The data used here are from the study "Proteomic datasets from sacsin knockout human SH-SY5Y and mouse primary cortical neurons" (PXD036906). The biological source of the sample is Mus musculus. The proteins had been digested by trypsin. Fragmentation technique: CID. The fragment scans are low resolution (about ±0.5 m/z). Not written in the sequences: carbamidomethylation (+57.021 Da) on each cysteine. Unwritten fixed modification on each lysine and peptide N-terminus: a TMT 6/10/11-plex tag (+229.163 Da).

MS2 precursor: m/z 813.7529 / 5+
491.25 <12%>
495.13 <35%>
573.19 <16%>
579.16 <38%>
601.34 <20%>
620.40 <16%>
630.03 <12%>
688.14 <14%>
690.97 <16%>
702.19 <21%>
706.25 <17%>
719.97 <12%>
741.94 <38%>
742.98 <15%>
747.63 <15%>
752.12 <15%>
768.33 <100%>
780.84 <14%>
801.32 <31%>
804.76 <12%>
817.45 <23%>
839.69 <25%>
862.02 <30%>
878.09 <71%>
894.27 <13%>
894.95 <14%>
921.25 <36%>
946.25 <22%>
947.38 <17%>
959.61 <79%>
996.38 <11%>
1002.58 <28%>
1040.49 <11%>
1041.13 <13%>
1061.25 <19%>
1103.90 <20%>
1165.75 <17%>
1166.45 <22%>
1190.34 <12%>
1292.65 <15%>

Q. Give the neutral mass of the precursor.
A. 4063.728 Da, calculated as (m/z − 1.00728) × 5.

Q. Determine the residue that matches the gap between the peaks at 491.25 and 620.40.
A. The observed gap, 129.15, agrees with the residue mass of glutamate (E), 129.04.

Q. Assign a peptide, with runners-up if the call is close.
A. DLDEDEDEDEDDVGEHEDDHPGMEVVLHEDK, 0.99

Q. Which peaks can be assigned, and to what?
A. y2 (491.25), b3 (573.19), y3 (620.40), b4 (702.19), y16(3+) (706.25), y11(2+) (741.94), y18(3+) (768.33), y19(3+) (801.32), b5 (817.45), y21(3+) (878.09), b6 (946.25), b6 iso1 (947.38), y25(3+) (1040.49), b7 (1061.25), b18(2+) (1165.75), b8 (1190.34)

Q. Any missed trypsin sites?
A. Missed sites: 0.

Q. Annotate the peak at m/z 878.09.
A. m/z 878.09 corresponds to y21(3+), i.e. the last 21 residues (DDVGEHEDDHPGMEVVLHEDK), charge 3+.

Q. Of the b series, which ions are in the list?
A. b3, b4, b5, b6, b7, b8 and b18.